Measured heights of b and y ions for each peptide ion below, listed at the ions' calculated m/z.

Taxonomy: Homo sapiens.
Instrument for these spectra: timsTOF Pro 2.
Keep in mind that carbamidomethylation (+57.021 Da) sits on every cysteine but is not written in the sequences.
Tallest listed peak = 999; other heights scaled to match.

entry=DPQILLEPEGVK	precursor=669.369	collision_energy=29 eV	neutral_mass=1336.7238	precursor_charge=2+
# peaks
432.245 234 = y4
454.230 226 = b4
567.314 506 = b5
658.341 999 = y6
680.398 304 = b6
771.425 569 = y7
1125.651 196 = y10

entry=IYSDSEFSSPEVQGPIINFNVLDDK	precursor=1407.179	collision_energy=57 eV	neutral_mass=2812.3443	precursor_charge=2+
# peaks
262.140 659 = y2
364.187 529 = b3
377.167 399 = y3
479.214 211 = b4
490.251 999 = y4
566.246 779 = b5
589.319 246 = y5
703.362 350 = y6
842.357 224 = b7
850.430 336 = y7
964.473 99 = y8
1016.421 130 = b9
1341.584 175 = b12
1344.716 287 = y12
1469.643 282 = b13
1472.774 479 = y13

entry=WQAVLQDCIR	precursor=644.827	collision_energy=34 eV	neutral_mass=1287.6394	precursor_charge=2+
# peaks
315.145 999 = b2
386.182 217 = b3
448.234 602 = y3
485.251 279 = b4
563.261 335 = y4
598.335 428 = b5
691.319 403 = y5
804.403 478 = y6
903.472 677 = y7
974.509 949 = y8
1114.535 521 = b9

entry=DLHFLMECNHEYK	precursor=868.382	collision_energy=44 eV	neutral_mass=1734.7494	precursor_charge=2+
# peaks
310.176 749 = y2
366.177 999 = b3
439.219 421 = y3
513.246 473 = b4
626.330 442 = b5
690.321 370 = y5
757.370 401 = b6
850.351 302 = y6
886.413 349 = b7
979.394 728 = y7
1046.443 349 = b8
1110.434 427 = y8
1160.486 599 = b9
1223.518 442 = y9
1297.545 458 = b10
1370.587 489 = y10

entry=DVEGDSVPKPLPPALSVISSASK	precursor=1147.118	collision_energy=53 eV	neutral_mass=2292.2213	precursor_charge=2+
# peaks
215.103 506 = b2
392.214 703 = y4
401.167 855 = b4
479.246 927 = y5
516.194 664 = b5
592.330 526 = y6
603.226 579 = b6
691.398 217 = y7
702.294 999 = b7
891.515 861 = y9
927.442 315 = b9
1024.495 539 = b10
1137.579 243 = b11
1156.657 329 = y12
1591.942 368 = y16

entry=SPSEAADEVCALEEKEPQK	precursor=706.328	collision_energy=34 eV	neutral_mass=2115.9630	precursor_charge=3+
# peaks
372.224 436 = y3
658.268 431 = b7
758.404 763 = y6
787.310 448 = b8
823.391 838 = y14^2
886.379 953 = b9
923.430 477 = y16^2
966.946 999 = y17^2
1000.531 539 = y8
1046.410 574 = b10
1231.599 304 = y10